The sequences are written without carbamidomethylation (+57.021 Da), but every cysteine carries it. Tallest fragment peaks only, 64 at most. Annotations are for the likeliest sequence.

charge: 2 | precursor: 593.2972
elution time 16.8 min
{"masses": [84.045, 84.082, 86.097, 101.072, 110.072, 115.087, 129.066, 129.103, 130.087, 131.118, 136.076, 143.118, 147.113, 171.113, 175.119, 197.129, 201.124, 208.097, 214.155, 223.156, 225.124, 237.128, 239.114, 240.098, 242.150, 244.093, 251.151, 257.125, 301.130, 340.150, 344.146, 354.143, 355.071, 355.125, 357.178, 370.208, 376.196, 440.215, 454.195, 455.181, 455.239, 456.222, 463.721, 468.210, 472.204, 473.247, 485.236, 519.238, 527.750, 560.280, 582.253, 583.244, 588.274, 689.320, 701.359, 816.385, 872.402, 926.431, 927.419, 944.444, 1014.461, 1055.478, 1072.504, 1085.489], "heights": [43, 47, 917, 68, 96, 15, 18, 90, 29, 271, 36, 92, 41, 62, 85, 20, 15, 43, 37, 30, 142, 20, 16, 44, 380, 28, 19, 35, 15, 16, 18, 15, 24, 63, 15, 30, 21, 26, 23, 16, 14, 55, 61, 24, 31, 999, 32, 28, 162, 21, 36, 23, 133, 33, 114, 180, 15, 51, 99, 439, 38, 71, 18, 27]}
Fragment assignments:
y1 +R	175.119
y3 +SN	376.196
y4 +P	473.247
y5 +D	588.274
y6 +L	701.359
y7 +D	816.385
y8 +Q	944.444
y9 +Q	1072.504
b2 +IQ	242.150
b3 +Q	370.208
b4 +D	485.236
y4-H2O	455.239
y4-NH3	456.222
y8-H2O	926.431
y8-NH3	927.419
y8-H2O 2+	463.721
y9-NH3	1055.478
y9-H2O 2+	527.750
b2-NH3	225.124
b4-NH3	468.210
a2	214.155
int. QD	244.093
int. QQ	257.125
int. DLD	344.146
int. QDL	357.178
int. QDLD	472.204
immonium Q-NH3	84.045
immonium L/I	86.097
immonium Q	101.072
Rank 1: IQQDLDPSNR, probability 99%
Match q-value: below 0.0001
Measured neutral mass: 1184.580 Da
Order taken from the database: S8-N9

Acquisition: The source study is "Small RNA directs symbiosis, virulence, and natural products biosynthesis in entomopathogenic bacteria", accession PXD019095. Taxon: Photorhabdus laumondii. The peptides result from digestion with trypsin. Acquisition instrument: Q Exactive.